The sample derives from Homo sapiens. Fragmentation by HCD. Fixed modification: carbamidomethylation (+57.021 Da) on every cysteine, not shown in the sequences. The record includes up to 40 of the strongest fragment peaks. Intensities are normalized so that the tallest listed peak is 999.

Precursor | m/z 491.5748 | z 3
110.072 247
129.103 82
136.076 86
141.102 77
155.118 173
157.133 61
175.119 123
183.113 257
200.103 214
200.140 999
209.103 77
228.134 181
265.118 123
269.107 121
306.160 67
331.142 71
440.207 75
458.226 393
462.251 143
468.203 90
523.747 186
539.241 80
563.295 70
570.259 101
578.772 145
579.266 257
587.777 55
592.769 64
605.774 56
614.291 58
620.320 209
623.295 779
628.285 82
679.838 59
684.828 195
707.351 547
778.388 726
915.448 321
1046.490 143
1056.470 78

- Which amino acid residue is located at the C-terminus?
  Arginine, i.e. R.

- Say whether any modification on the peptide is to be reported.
  No modifications to list.

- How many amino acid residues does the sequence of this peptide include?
  14 residues.

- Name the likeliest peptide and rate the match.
  NLAQMHASGTGVMR (confidence 99%)

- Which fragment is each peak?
  a2	200.14
y12²⁺	623.30
y8	778.39
y7	707.35
y9²⁺	458.23
y9	915.45
y11-NH3²⁺	579.27
Imm-H	110.07
int AQ	200.10
y6	620.32
y10²⁺	523.75
b2	228.13
y11-H2O²⁺	578.77
y10	1046.49
y4	462.25
y1	175.12
int MH	269.11
int AQMH	468.20
int HA	209.10
int AQM	331.14
y5	563.30
y2	306.16
y13²⁺	679.84
y12-H2O²⁺	614.29
y11²⁺	587.78

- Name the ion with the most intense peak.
  m/z 200.140 is due to a2, that is, the first 2 residues (NL), charge 1+, minus CO.

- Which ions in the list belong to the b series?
  b2.